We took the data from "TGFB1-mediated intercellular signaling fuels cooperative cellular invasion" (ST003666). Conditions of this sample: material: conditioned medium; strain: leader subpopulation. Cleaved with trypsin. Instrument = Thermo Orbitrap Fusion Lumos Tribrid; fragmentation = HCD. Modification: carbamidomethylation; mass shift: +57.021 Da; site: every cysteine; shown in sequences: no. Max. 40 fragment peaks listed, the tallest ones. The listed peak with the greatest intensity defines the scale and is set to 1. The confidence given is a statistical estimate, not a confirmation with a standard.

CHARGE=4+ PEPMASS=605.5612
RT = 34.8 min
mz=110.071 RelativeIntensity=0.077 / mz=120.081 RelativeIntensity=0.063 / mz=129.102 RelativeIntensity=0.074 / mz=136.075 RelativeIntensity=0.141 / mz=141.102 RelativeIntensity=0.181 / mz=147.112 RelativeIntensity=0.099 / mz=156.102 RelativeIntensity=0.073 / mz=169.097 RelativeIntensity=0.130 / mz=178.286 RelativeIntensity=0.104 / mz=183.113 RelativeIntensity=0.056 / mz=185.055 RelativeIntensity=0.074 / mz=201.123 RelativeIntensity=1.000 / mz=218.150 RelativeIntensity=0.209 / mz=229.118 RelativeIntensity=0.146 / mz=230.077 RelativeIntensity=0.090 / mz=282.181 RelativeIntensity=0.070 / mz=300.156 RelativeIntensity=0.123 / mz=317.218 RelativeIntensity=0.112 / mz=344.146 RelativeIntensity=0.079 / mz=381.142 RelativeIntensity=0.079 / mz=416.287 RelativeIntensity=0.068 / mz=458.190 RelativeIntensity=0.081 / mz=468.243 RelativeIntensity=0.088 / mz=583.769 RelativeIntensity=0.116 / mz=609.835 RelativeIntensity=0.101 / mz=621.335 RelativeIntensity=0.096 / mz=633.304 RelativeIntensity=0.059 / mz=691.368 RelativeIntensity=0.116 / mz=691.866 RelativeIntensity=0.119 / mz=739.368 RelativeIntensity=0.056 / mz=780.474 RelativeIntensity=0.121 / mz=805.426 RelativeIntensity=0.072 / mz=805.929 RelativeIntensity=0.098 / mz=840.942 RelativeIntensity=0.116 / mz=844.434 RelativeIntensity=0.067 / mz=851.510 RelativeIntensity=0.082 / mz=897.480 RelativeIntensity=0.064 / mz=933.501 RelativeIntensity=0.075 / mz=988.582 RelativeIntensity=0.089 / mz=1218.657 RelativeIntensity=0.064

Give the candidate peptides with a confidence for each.
N[+0.9840]IDNPALADIYTEHAHQVVVAK, near certain

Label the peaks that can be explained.
201.123 -> a2, 218.150 -> y2, 141.102 -> PA-CO internal, 229.118 -> b2, 136.075 -> Y immonium, 169.097 -> PA internal, 300.156 -> LAD internal, 780.474 -> y7, 691.866 -> y12^2 13C, 840.942 -> y15^2, 691.368 -> y12^2, 317.218 -> y3, 609.835 -> y11^2, 147.112 -> y1, 805.929 -> y14^2 13C, 230.077 -> DN internal, 988.582 -> y9, 468.243 -> PALAD internal, 851.510 -> y8, 458.190 -> b4, 344.146 -> b3, 110.071 -> H immonium, 129.102 -> y1-H2O, 805.426 -> y14^2, 282.181 -> PAL internal, 416.287 -> y4, 1218.657 -> y11, 897.480 -> y16^2, 739.368 -> b7

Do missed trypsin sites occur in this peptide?
There are none.

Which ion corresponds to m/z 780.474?
The peak at m/z 780.474 is assigned to y7, which represents the last 7 residues (HQVVVAK), charge 1+.